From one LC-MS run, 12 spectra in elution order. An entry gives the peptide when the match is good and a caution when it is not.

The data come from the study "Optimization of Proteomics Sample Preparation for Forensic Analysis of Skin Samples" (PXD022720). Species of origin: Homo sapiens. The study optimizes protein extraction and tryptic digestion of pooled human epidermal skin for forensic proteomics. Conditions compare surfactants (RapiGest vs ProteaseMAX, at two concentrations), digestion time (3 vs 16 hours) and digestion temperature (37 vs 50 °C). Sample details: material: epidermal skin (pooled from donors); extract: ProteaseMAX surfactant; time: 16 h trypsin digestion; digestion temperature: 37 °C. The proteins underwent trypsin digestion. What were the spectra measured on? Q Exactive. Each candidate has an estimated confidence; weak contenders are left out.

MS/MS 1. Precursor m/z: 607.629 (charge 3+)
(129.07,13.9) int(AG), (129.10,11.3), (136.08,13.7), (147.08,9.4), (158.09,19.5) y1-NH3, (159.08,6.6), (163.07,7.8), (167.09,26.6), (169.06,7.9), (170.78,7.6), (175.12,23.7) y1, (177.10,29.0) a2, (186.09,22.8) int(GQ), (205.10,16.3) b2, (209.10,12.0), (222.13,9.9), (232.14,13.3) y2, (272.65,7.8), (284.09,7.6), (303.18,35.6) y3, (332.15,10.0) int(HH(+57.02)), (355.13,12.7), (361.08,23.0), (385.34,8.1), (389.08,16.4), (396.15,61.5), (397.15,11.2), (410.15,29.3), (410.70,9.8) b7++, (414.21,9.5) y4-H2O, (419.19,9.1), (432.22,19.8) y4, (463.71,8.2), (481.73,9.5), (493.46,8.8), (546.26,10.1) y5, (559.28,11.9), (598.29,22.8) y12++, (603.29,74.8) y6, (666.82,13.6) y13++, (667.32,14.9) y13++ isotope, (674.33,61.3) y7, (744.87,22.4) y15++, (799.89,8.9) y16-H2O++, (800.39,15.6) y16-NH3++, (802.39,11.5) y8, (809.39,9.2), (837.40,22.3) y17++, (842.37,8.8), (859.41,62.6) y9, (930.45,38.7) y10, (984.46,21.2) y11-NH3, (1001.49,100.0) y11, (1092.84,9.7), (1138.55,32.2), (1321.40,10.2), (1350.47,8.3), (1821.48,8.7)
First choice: FGQGVHH(+57.02)AAGQAGNEAGR, probability 0.40 or FGQGVH(+57.02)HAAGQAGNEAGR, probability 0.35
Too few site-determining ions to place the modification firmly.

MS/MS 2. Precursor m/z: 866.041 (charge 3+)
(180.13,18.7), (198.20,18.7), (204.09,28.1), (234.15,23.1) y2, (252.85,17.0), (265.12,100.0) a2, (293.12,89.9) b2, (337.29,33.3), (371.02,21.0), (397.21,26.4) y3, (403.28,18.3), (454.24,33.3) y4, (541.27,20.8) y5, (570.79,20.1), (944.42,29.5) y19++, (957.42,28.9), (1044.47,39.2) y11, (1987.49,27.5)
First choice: YESGSGQTSGFGQHESGSGQSSGYSK, probability 0.90
PTMs: none; Protein: Hornerin (HRNR, Q86YZ3); Taxon: Homo sapiens

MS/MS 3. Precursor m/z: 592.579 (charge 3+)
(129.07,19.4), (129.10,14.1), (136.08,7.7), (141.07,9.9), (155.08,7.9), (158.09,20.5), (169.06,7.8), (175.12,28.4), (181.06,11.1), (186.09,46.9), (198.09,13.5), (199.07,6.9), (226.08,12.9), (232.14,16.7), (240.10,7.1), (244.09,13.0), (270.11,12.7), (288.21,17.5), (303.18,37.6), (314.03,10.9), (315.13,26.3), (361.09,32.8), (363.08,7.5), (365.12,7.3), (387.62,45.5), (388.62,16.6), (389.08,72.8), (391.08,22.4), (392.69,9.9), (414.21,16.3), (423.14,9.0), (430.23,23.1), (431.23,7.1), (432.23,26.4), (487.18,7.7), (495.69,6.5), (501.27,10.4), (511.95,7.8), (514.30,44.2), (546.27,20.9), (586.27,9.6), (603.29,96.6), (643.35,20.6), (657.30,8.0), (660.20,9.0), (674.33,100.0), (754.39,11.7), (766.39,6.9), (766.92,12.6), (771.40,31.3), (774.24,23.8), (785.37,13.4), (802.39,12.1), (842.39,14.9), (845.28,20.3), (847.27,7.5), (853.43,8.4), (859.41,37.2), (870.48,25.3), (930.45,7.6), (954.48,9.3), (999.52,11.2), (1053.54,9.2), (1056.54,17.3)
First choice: unknown

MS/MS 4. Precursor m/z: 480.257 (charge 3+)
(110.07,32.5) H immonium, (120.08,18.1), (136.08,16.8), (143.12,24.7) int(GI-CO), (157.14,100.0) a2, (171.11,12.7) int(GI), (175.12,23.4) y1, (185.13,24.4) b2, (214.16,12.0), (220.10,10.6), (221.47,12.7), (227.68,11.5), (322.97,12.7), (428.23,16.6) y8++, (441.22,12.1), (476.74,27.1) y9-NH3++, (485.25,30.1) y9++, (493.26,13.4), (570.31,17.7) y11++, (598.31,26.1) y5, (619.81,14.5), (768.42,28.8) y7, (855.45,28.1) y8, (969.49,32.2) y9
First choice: ALDGINSGITH(+57.02)AGR, probability 0.70

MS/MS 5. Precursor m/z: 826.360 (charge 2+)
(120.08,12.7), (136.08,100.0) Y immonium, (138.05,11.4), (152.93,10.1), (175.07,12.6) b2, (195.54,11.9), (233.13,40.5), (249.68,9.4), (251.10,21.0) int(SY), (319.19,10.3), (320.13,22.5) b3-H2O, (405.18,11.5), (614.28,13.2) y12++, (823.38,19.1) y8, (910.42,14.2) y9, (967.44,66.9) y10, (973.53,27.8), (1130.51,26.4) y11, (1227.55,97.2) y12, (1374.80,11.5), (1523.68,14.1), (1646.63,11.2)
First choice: SSYSPYGSGSGWSSSR, probability 0.90
PTMs: none; Protein: Hornerin (HRNR, Q86YZ3); Taxon: Homo sapiens

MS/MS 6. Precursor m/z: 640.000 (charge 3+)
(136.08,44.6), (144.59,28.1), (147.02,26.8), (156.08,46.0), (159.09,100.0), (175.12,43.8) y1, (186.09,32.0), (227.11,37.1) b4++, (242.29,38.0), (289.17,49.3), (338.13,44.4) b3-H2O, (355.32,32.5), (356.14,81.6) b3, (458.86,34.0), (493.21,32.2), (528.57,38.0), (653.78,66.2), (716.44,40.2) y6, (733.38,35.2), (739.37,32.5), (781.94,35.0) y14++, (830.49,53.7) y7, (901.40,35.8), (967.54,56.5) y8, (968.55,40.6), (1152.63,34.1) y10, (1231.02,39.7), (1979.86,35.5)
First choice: SMHPELANAHNVIVTER, probability 0.90
PTMs: none; Protein: Desmoglein-1 (DSG1, Q02413); Taxon: Homo sapiens

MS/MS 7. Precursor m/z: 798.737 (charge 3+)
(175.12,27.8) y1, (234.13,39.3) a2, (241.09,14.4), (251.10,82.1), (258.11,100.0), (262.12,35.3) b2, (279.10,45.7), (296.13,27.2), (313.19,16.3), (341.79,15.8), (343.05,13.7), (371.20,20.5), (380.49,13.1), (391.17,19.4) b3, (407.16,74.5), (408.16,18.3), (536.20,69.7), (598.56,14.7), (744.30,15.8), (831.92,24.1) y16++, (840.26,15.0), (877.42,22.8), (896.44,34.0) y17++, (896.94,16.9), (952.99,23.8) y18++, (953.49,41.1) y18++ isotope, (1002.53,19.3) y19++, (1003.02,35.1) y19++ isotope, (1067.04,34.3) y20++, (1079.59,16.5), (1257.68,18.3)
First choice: NFEVLESSRPGTTVGVVC(+57.02)ATDR, probability 0.90
PTMs: carbamidomethylation on C18; Protein: Desmocollin-3 (DSC3, Q14574); Taxon: Homo sapiens

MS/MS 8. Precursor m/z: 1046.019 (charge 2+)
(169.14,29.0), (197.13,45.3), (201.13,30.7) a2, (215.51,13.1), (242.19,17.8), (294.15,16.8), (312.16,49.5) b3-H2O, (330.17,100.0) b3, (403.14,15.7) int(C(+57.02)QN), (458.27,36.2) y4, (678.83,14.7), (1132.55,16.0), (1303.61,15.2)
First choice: EVTIC(+57.02)QNNEDFAVLKPVD, probability 0.60

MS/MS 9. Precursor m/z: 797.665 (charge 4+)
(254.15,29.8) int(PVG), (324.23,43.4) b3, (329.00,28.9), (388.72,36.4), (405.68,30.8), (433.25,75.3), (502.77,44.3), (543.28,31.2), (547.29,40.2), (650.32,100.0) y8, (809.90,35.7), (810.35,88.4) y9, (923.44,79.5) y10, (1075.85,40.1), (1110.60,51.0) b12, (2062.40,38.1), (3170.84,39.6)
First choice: PIIPSQSAASSAIAFQPVGTGGVQLC(+57.02)GGGSTGSK, probability 0.60

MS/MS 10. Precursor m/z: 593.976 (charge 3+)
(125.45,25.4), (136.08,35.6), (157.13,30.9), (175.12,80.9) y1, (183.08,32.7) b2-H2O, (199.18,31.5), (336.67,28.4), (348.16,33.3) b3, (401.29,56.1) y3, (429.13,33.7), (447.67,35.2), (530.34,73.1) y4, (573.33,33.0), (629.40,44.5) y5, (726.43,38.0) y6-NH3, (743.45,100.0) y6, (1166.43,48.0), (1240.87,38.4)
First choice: EAFVEENAFNVEILR, probability 0.90
PTMs: none; Protein: Desmocollin-3 (DSC3, Q14574); Taxon: Homo sapiens

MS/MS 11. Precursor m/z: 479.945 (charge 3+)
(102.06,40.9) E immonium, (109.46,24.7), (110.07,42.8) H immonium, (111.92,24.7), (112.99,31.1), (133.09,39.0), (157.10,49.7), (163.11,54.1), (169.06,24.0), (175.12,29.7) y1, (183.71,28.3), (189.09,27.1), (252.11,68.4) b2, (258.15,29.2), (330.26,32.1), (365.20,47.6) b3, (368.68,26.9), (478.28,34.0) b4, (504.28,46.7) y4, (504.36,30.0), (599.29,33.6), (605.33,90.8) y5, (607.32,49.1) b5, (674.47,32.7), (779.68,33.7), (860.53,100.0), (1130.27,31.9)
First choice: (+57.02)-GHILELLTEVTR, probability 0.45 or GH(+57.02)ILELLTEVTR, probability 0.30
Too few site-determining ions to place the modification firmly.

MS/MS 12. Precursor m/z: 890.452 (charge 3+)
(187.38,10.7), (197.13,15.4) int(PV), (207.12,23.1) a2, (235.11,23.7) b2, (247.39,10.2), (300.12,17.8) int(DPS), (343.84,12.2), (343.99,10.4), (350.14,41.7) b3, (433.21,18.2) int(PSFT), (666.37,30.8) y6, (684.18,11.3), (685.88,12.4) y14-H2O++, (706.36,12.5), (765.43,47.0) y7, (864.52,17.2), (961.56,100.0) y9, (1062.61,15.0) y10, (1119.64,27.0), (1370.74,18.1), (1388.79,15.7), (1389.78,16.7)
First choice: SFDVDGLDPSFTPATGTPVVGGLTYR, probability 0.60